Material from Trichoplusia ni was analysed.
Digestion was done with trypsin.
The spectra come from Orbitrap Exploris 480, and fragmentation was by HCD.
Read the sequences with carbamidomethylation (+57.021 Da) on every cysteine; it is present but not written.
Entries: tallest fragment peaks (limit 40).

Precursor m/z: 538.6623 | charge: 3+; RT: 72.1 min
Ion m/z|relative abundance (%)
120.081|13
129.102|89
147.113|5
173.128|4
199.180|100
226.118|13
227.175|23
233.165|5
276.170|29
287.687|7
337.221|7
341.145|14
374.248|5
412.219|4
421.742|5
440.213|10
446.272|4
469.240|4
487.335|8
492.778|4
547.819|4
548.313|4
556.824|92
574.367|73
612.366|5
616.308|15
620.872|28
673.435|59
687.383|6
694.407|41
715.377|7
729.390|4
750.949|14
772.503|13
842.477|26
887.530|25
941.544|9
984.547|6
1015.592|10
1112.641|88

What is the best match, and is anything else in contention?
LIFKPQDVVSIRAK
How sure: secure

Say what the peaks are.
Imm-F = 120.08 | y1-H2O = 129.10 | y1 = 147.11 | a2 = 199.18 | int PQ = 226.12 | b2 = 227.18 | int FK = 276.17 | y5++ = 287.69 | y6++ = 337.22 | int PQD = 341.15 | b7++ = 421.74 | int PQDV = 440.21 | int KPQD = 469.24 | y4 = 487.34 | y10-H2O++ = 547.82 | y10-NH3++ = 548.31 | y10++ = 556.82 | y5 = 574.37 | b11++ = 620.87 | y6 = 673.44 | y12++ = 694.41 | y13++ = 750.95 | y7 = 772.50 | b7 = 842.48 | y8 = 887.53 | b8 = 941.54 | y9 = 1015.59 | y10 = 1112.64

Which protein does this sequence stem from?
Ataxin-2-like protein (LOC113495904, A0A7E5VQT9), residues 96 to 109 (other genes whose proteins hold it: 1).

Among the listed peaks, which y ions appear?
y1, y4, y5, y6, y7, y8, y9, y10, y12 and y13.